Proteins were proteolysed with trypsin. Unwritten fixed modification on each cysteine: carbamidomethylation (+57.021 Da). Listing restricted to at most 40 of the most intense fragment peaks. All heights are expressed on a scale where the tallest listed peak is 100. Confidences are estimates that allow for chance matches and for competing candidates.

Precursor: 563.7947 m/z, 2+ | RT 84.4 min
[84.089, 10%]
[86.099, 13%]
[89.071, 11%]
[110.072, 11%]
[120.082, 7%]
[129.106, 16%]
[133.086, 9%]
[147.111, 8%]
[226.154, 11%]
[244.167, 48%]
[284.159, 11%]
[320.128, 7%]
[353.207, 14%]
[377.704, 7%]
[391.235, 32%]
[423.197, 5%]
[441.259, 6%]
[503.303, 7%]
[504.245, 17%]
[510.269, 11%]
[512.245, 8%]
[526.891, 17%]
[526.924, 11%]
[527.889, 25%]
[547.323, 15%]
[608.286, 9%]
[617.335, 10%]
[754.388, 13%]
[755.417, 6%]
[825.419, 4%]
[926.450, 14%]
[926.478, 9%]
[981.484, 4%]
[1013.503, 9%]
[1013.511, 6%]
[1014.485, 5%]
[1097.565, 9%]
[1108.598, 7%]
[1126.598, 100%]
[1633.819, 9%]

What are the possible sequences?
LSTAHLENNK [99%]

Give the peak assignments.
147.111 y1 | 504.245 y4 | 617.335 y5 | 754.388 y6 | 825.419 y7 | 926.478 y8 | 1013.503 y9 | 510.269 b5 | 284.159 b3-H2O | 86.099 Imm-L/I | 110.072 Imm-H

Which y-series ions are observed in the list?
y1, y4, y5, y6, y7, y8 and y9.

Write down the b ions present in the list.
b5.